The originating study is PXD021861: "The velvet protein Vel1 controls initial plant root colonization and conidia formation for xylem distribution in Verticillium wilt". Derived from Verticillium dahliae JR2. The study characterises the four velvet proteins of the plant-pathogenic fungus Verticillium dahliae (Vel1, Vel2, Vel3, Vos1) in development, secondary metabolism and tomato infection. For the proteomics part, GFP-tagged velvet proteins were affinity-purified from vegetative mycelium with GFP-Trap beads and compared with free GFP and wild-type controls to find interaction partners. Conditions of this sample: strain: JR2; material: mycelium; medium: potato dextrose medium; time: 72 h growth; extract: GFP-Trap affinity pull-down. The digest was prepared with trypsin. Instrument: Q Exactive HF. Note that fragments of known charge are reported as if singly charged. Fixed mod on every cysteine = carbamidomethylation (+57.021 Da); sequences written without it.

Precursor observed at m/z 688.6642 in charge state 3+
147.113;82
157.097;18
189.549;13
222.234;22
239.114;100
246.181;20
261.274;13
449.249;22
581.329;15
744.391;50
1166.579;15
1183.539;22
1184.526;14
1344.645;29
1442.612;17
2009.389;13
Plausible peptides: {"GVVTHQGSSADSGHYTAYVK": "90%"}
Calculated mass: 2062.9708 Da
Explained intensity: 66%
Peak identities: 147.113 [y1]; 246.181 [y2]; 581.329 [y5]; 744.391 [y6]; 157.097 [b2]; 1183.539 [b13]; 239.114 [TH internal]